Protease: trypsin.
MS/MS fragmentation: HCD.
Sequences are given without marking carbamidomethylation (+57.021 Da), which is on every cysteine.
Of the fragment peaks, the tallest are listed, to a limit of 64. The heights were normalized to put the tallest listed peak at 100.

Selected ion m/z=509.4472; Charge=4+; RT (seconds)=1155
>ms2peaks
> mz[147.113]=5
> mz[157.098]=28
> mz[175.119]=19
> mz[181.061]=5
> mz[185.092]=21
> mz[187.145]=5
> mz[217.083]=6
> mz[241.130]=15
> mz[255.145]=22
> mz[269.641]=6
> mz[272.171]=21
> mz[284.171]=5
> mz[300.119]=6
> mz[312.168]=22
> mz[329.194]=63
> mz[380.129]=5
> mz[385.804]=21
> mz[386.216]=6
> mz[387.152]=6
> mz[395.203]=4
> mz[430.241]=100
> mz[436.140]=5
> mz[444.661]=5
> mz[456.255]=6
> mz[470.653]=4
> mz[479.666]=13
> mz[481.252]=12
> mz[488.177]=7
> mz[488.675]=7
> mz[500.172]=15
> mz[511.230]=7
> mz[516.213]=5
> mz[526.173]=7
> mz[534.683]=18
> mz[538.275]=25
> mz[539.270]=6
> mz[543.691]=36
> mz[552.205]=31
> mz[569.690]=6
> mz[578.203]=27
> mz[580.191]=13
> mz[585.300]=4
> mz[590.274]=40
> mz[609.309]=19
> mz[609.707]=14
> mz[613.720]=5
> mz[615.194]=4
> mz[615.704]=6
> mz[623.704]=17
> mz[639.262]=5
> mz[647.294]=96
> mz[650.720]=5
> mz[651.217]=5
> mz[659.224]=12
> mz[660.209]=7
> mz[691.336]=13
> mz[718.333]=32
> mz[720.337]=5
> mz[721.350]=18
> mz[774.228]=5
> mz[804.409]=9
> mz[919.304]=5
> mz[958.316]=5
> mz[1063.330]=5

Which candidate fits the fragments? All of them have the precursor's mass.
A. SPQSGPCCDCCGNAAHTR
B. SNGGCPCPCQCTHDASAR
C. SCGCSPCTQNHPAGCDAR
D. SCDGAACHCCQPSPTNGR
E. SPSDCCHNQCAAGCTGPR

E

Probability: 99%
Annotated peaks: 157.10 -> a(2), 175.12 -> y(1), 185.09 -> b(2), 255.15 -> y(2)-NH3, 272.17 -> y(2), 300.12 -> internal-PSD, 312.17 -> y(3)-NH3, 329.19 -> y(3), 387.15 -> b(4), 430.24 -> y(4), 470.65 -> b(8)-H2O²⁺, 479.67 -> b(8)²⁺, 534.68 -> b(9)-H2O²⁺, 543.69 -> b(9)²⁺, 590.27 -> y(5), 615.19 -> b(10)-NH3²⁺, 623.70 -> b(10)²⁺, 647.29 -> y(6), 659.22 -> b(11)²⁺, 718.33 -> y(7), 958.32 -> b(8)